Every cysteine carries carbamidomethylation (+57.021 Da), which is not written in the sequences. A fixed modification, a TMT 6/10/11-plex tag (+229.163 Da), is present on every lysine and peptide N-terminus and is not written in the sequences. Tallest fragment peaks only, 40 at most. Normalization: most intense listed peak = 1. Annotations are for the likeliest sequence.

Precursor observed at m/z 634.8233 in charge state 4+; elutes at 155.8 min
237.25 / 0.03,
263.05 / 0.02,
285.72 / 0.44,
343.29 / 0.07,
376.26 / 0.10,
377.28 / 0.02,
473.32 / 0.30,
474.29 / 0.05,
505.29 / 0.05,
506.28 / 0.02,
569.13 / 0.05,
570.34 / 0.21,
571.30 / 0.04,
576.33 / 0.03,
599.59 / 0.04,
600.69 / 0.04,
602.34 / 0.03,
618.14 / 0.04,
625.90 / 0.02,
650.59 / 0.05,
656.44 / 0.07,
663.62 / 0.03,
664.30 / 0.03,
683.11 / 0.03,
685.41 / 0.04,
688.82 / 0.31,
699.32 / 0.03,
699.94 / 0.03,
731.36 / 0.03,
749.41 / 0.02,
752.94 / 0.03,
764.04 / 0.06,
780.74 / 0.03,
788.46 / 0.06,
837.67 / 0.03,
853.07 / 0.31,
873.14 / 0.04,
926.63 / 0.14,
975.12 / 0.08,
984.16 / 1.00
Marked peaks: y1 +K (376.26), y2 +P (473.32), y2++ (237.25), y3 +P (570.34), y3++ (285.72), y4 +D (685.41), b1 +L (343.29), b3 +QM (602.34), b4 +F (749.41), b11++ (788.46), b12++ +E (853.07), b13++ +F (926.63), b14++ +D (984.16), b4-H2O (731.36), b14-H2O++ (975.12), y1 M+1 (377.28), y2 M+1 (474.29), y3 M+1 (571.30)
Candidate: LQMFFANNHDQEFDPPK
Reliability: confident
Modified residues: only the fixed ones
Theoretical neutral mass: 2535.2622 Da
Error: +0.7 ppm
Explained intensity: 73%
Cleavages seen: 9 of 16
Measured neutral mass: 2535.264 Da
Order not fixed by the main ion series: Q2-M3, F5-Q11

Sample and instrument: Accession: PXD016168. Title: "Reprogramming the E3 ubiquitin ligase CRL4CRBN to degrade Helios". organism=Homo sapiens. Digestion: trypsin. Run on Orbitrap Fusion Lumos, fragmented with CID. MS2 resolution: low (0.5 m/z tolerance).